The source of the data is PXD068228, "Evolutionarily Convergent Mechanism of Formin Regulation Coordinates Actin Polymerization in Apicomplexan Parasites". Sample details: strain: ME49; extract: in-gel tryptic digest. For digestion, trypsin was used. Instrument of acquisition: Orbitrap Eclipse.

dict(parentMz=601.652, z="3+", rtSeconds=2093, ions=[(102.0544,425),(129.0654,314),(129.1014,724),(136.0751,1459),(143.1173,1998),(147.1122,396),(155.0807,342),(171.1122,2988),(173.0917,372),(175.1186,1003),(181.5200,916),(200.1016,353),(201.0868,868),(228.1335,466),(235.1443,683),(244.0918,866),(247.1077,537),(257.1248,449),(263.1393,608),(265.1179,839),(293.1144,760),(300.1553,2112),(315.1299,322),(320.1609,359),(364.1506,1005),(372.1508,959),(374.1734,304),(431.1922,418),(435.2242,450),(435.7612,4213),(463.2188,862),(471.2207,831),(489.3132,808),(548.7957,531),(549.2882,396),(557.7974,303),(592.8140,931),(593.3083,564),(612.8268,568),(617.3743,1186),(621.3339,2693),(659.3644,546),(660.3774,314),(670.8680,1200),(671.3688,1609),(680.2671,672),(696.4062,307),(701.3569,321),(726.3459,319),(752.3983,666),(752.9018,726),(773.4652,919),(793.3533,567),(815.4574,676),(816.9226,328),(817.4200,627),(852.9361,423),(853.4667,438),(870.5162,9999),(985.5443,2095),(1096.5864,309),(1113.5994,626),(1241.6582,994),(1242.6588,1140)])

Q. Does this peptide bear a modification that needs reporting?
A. No reportable modification.

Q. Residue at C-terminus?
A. Arginine, written R.

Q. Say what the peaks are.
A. Imm-E 102.05 | GA internal 129.07 | Imm-Y 136.08 | a(2) 143.12 | PG internal 155.08 | b(2) 171.11 | AE-CO internal 173.09 | y(1) 175.12 | AQ internal 200.10 | AE internal 201.09 | VQ internal 228.13 | YV-CO internal 235.14 | QD internal 244.09 | GAQ internal 257.12 | YV internal 263.14 | EY-CO internal 265.12 | EY internal 293.11 | b(3) 300.16 | AQD internal 315.13 | YVG internal 320.16 | AEY internal 364.15 | GAQD internal 372.15 | a(4) 435.22 | y(8)++ 435.76 | b(4) 463.22 | y(4) 489.31 | y(10)-NH3++ 548.80 | y(5) 617.37 | y(12)++ 621.33 | y(13)++ 670.87 | y(13)++ 13C 671.37 | y(14)++ 752.40 | y(14)++ 13C 752.90 | y(7) 773.47 | y(15)++ 816.92 | y(15)++ 13C 817.42 | y(8) 870.52 | y(9) 985.54 | y(10) 1113.60 | y(12) 1241.66 | y(12) 13C 1242.66

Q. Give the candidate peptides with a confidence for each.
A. VAEYVGAQDPGVQSVKR
ID confidence: 99%
Alternative assignments: none close